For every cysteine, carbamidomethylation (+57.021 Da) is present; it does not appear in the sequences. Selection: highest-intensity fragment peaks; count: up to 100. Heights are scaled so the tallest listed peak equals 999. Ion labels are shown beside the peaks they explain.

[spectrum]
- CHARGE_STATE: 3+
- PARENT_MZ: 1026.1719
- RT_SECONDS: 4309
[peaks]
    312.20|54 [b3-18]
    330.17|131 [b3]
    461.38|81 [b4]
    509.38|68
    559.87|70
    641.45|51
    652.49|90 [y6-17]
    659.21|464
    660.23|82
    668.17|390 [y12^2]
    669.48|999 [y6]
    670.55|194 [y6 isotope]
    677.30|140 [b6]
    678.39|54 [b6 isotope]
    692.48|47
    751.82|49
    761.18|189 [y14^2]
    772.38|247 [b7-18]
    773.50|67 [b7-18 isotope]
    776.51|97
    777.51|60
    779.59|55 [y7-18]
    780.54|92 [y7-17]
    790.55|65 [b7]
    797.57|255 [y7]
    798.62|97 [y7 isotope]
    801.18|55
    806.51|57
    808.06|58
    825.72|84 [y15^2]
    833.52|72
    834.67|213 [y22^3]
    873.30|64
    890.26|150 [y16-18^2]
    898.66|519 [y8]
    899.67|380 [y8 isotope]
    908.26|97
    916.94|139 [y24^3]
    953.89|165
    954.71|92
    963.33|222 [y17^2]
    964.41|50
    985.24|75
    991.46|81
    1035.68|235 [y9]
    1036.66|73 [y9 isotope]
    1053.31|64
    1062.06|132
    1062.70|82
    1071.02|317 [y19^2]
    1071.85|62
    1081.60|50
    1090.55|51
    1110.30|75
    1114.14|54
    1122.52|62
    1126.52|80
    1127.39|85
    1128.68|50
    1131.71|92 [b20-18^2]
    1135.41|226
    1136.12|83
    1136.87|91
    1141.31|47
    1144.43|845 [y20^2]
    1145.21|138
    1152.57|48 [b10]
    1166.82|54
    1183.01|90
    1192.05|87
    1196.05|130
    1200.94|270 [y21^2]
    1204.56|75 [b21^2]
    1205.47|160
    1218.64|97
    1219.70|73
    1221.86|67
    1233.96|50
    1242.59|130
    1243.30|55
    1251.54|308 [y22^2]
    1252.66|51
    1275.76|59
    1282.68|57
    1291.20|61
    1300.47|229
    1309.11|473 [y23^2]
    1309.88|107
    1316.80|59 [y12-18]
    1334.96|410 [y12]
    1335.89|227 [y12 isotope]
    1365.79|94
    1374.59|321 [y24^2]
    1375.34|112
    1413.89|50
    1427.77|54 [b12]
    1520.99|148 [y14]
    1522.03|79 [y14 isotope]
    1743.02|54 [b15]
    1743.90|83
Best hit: [+27.9949]-STLMDTLFNTKFEGEPTTHTQPGVQLR
Confidence: toss-up
Runners-up: S[+27.9949]TLMDTLFNTKFEGEPTTHTQPGVQLR - long shot; ST[+27.9949]LMDTLFNTKFEGEPTTHTQPGVQLR - long shot
The peaks do not settle the modification site.
Measured neutral mass: 3075.494 Da

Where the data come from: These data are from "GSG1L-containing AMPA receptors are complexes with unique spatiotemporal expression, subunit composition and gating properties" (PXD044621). The material is from Rattus norvegicus. Experimental condition: material: brain membranes; extract: affinity purified protein complexes, in-gel tryptic digest. Cleaved with trypsin. Acquisition was done on LTQ Orbitrap Elite. Expect fragment mass errors of up to 0.5 m/z.